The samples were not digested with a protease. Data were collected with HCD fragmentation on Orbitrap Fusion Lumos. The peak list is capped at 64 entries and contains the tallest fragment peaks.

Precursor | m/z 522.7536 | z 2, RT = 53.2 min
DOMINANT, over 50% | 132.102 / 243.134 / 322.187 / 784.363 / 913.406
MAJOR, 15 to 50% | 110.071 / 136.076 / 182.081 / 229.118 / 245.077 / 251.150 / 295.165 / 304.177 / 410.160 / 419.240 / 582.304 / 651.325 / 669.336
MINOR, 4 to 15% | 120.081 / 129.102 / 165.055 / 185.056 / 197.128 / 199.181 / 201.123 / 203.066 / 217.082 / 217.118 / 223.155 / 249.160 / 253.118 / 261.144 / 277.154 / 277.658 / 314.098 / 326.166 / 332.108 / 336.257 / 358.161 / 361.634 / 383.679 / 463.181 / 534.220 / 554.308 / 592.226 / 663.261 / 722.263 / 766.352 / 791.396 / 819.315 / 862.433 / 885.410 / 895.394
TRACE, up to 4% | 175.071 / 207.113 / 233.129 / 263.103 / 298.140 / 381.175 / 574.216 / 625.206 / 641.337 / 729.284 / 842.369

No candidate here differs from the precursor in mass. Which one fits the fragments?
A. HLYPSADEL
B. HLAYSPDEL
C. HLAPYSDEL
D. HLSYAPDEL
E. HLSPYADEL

C, which is HLAPYSDEL.

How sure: very high, 99%
Interpreted peaks: immonium H 110.071; y1 132.102; immonium Y 136.076; internal SD-28 175.071; internal SD-18 185.056; internal SD 203.066; internal DE-28 217.082; a2 223.155; y2-18 243.134; internal DE 245.077; b2 251.150; y2 261.144; b3-18 304.177; internal SDE-18 314.098; b3 322.187; b6-18^2+ 326.166; internal SDE 332.108; y3-18 358.161; b7-18^2+ 383.679; b4 419.240; internal PYSD 463.181; a5 554.308; b5 582.304; internal PYSDE 592.226; a6 641.337; b6-18 651.325; b6 669.336; b7-18 766.352; b7 784.363; a8 885.410; b8-18 895.394; b8 913.406